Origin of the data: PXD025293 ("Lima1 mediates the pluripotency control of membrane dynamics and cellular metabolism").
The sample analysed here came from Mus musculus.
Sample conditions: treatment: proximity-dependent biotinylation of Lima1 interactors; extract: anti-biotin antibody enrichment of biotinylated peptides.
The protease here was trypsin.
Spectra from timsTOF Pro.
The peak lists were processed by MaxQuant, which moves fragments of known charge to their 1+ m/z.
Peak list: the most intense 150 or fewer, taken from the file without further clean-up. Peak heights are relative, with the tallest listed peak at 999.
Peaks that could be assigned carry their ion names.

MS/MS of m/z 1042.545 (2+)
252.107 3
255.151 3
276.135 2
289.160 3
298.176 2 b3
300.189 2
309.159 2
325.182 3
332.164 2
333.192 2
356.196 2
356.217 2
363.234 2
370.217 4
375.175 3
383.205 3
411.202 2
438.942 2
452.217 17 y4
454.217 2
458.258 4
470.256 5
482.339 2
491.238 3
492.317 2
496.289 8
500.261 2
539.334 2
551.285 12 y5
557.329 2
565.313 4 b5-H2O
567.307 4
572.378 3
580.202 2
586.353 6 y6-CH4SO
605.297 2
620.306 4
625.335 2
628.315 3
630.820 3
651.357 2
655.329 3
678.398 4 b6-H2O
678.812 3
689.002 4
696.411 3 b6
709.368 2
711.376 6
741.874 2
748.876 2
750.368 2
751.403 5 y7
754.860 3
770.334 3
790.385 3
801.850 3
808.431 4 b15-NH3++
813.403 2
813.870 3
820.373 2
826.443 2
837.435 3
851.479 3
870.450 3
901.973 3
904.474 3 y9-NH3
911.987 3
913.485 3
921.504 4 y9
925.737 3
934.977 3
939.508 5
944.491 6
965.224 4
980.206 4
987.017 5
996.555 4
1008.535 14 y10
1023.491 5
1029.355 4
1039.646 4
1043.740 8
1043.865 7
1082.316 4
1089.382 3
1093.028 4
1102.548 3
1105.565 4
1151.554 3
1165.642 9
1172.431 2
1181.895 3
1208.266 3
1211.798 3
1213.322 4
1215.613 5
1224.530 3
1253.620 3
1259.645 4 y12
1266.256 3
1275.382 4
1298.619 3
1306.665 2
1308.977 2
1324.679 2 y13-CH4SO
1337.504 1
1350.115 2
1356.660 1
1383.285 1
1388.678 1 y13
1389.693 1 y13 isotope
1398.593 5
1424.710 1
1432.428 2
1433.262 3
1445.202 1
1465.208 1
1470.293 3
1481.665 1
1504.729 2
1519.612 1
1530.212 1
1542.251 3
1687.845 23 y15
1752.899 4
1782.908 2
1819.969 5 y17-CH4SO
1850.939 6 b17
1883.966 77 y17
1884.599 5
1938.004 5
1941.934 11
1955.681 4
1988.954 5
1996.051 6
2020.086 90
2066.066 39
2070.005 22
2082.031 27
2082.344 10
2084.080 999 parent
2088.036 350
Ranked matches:
  SLPVWLENHSAVTVVM[+15.9949]ASK | high
Modifications: oxidation on M16; Elemental formula: C93H150N24O28S; Calculated mass: 2083.0772 Da; Bonds covered: 11 of 18; Species: Mus musculus; Termini: one end was not made by the enzyme; Order not fixed by the main ion series: S1-L2, W5-L6, N8-H9, A11-V12, T13-V14, M16-A17, S18-K19